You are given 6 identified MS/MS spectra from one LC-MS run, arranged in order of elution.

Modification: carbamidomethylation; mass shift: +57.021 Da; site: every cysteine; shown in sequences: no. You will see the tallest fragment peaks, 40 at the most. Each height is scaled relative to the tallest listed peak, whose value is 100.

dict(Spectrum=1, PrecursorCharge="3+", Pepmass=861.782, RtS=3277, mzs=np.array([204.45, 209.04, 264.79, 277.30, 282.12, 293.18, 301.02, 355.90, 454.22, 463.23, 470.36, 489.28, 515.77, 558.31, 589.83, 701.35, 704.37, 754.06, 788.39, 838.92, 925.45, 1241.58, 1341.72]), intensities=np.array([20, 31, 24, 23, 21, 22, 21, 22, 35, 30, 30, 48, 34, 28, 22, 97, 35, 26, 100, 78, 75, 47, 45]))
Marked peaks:
y4 489.28
y6 701.35
y7 788.39
y8 925.45
y8++ 463.23
y11 1241.58
b9++ 515.77
y8-H2O++ 454.22
Peptide: N[Deamidated]GKPFRIDTIVVSTQHSPDVTNR selected as M+1
Conf.: high
Also possible: none
Molecular formula: C111H180N34O37

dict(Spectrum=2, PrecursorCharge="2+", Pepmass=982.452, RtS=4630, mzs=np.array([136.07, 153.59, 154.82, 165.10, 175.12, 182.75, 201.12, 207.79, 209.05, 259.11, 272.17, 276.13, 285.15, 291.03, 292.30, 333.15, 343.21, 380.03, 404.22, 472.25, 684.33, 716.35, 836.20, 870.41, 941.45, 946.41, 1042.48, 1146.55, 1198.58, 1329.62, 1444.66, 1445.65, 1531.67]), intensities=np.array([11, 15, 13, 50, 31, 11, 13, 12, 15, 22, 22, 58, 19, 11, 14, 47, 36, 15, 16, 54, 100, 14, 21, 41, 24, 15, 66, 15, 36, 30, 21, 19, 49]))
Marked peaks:
y1 175.12
y2 272.17
y3 343.21
y4 472.25
y6 684.33
y7 870.41
y8 941.45
y9 1042.48
y11 1198.58
y12 1329.62
y13 1444.66
y14 1531.67
b2 276.13
b3 333.15
b2-NH3 259.11
internal VT 201.12
internal QGV 285.15
Peptide: FQGVSDMGVTAWPDEAPR selected as M+1
Conf.: very high
Also possible: none
Molecular formula: C86H127N23O28S

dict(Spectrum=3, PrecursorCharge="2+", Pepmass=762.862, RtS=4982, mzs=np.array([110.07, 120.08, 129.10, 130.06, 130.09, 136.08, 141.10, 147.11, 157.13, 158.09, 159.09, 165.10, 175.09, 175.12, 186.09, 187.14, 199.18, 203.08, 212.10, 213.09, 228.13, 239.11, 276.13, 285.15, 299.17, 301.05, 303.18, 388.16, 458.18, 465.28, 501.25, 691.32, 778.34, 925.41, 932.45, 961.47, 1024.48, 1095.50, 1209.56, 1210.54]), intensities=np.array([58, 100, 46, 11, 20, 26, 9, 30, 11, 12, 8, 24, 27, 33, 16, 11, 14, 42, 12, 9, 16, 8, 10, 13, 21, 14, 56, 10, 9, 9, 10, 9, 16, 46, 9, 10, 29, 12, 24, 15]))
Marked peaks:
y1 175.12
y3 303.18
y6 691.32
y7 778.34
y8 925.41
y9 1024.48
y10 1095.50
y11 1209.56
b2 203.08
b5 501.25
y1-NH3 158.09
a2 175.09
internal NA 186.09
internal IN 228.13
internal NAV 285.15
internal AIN 299.17
Imm-F 120.08
Imm-W 159.09
Peptide: MAINAVFSSWN[Deamidated]GAR
Conf.: very high
Also possible: none
Molecular formula: C67H101N19O20S

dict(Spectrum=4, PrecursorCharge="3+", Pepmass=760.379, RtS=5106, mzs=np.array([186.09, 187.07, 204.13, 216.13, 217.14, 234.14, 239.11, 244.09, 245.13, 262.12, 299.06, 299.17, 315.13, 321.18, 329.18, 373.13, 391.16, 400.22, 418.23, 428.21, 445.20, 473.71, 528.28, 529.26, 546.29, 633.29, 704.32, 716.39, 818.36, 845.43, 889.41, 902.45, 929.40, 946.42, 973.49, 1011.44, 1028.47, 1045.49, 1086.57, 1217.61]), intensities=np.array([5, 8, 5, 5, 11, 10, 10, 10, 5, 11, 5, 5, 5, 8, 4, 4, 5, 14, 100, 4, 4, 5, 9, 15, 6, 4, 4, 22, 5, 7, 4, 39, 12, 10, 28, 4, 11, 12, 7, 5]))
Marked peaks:
y2 234.14
y3 321.18
y4 418.23
y5 546.29
y7 716.39
y8 845.43
y9 902.45
y10 973.49
y11 1086.57
b2 262.12
b3 391.16
b5 633.29
b6 704.32
b7 818.36
b8 889.41
b9 946.42
b10 1045.49
y2-H2O 216.13
y4-H2O 400.22
y5-H2O 528.28
y5-NH3 529.26
b9-NH3 929.40
b10-NH3 1028.47
internal AN 186.09
internal GE 187.07
internal NE 244.09
internal LAN 299.17
internal AGEG 315.13
internal NEE 373.13
internal ELAN 428.21
Peptide: FNEELANAGVM[Oxidation]LAGEGLQPSSK selected as M+1
Conf.: high
Also possible: none
Molecular formula: C97H156N26O35S

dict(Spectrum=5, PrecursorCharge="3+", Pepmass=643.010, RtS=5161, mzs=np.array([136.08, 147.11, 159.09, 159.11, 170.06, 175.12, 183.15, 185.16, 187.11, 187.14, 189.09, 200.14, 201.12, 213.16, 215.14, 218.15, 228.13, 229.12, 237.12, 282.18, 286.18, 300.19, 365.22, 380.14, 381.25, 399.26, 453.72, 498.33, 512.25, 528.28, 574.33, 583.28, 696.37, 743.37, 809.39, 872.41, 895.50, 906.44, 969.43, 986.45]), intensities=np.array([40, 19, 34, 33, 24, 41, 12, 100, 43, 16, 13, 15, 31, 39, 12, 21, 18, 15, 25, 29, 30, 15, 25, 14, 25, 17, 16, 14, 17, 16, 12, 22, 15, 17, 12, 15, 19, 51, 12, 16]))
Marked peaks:
y1 147.11
y2 218.15
y3 365.22
y4 528.28
y6 743.37
y7 872.41
y8 986.45
b2 213.16
b3 300.19
b4 399.26
b5 498.33
y2-H2O 200.14
y2-NH3 201.12
y8-NH3 969.43
b3-H2O 282.18
b4-H2O 381.25
a2 185.16
internal SV-CO 159.11
internal SV 187.11
internal IT-CO 187.14
internal IT 215.14
internal LN 228.13
internal DL 229.12
internal SVV 286.18
Imm-Y 136.08
Peptide: VISVVITDLNENTYFAK selected as M+1
Conf.: very high
Also possible: none
Molecular formula: C88H140N20O28

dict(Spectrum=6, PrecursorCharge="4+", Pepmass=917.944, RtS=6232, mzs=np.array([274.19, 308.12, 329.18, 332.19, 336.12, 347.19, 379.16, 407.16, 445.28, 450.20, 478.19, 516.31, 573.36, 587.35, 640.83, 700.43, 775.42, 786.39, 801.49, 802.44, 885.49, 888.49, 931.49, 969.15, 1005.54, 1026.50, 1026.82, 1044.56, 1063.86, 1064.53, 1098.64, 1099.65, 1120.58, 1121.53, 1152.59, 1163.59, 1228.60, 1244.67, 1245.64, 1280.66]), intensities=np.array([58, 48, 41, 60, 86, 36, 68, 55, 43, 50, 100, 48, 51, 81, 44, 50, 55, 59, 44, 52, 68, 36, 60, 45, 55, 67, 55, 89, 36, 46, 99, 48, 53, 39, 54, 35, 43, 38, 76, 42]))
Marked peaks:
y3 347.19
y5 573.36
y7 775.42
y10 1098.64
y15++ 885.49
y21++ 1163.59
y26+++ 969.15
y29+++ 1063.86
b3 336.12
b4 407.16
b5 478.19
y3-H2O 329.18
a3 308.12
a4 379.16
a5 450.20
Peptide: N[Deamidated]GYAAIGNPSHEESPAGEDTRDWLPLLSDLLEAK selected as M+2
Conf.: high
Also possible: none
Molecular formula: C160H244N42O57

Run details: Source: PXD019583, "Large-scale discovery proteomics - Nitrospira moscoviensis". The sample was obtained from Nitrospira moscoviensis. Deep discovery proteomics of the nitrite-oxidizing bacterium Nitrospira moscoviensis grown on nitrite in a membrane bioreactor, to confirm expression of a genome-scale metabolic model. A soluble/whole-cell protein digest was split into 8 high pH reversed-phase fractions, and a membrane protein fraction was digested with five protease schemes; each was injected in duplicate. Sample details: run type: fraction series; strain: M-1; genome: NZ_CP011801.1; material: cells; medium: NOB mineral salts medium with nitrite; setting: membrane bioreactor, steady state; extract: soluble protein fraction, high pH reversed-phase fractionated; fraction: high pH fraction 6. For digestion, trypsin was used. The spectra were recorded on Q Exactive.